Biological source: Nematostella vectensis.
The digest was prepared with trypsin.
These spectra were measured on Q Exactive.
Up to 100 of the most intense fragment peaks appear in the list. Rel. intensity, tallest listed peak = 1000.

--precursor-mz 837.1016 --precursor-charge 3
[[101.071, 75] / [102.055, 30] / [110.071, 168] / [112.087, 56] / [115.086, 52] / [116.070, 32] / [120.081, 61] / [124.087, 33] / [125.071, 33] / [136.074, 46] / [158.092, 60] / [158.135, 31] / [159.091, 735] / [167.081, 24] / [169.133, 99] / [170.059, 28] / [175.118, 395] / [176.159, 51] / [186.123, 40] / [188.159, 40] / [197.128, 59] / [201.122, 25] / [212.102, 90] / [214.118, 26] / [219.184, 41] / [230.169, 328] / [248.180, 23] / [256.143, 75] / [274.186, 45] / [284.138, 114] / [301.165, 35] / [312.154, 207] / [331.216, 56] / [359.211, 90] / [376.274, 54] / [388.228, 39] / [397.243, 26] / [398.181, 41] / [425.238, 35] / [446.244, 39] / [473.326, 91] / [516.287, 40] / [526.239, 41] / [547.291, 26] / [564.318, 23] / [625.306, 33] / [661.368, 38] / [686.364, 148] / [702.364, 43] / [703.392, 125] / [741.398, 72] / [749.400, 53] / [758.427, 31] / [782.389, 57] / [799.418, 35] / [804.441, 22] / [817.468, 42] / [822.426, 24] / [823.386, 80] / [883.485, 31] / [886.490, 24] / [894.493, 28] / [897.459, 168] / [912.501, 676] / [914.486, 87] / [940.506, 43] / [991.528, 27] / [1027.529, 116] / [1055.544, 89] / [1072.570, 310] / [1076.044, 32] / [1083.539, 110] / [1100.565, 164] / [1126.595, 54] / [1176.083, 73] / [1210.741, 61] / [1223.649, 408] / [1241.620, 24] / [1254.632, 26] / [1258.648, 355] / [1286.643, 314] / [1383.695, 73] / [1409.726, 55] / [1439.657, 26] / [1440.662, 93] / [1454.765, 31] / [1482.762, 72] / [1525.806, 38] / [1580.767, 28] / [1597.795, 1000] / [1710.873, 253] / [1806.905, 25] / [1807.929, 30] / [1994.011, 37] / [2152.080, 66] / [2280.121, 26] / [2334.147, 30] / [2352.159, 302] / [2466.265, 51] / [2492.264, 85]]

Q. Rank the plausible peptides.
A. [TMT6plex]-ESTRPNWWPVDLPWQNVR - 0.99

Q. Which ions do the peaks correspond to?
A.
- 101.071: Q immonium
- 102.055: E immonium
- 112.087: R-NH3 immonium
- 158.092: y(1)-NH3
- 159.091: W immonium
- 169.133: PV-CO internal
- 175.118: y(1)
- 186.123: NV-CO internal
- 197.128: PV internal
- 212.102: PN internal
- 214.118: NV internal
- 230.169: cleaved tag
- 256.143: WP-CO internal
- 274.186: y(2)
- 284.138: WP internal
- 312.154: PVD internal
- 331.216: a(1)
- 359.211: b(1)
- 388.228: y(3)
- 398.181: PNW internal
- 425.238: PVDL internal
- 446.244: b(2)
- 516.287: y(4)
- 526.239: PWQN internal
- 547.291: b(3)
- 625.306: PWQNV internal
- 686.364: b(4)-NH3
- 702.364: y(5)
- 703.392: b(4)
- 782.389: y(6)-NH3
- 799.418: y(6)
- 886.490: a(6)
- 897.459: b(6)-NH3
- 912.501: y(7)
- 914.486: b(6)
- 1027.529: y(8)
- 1072.570: a(7)
- 1076.044: y(17)²⁺
- 1083.539: b(7)-NH3
- 1100.565: b(7)
- 1126.595: y(9)
- 1223.649: y(10)
- 1258.648: a(8)
- 1286.643: b(8)
- 1383.695: b(9)
- 1409.726: y(11)
- 1454.765: a(10)
- 1482.762: b(10)
- 1580.767: b(11)-NH3
- 1597.795: b(11)
- 1710.873: b(12)
- 1806.905: y(14)
- 1807.929: b(13)
- 1994.011: b(14)

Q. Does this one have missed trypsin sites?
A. No missed sites.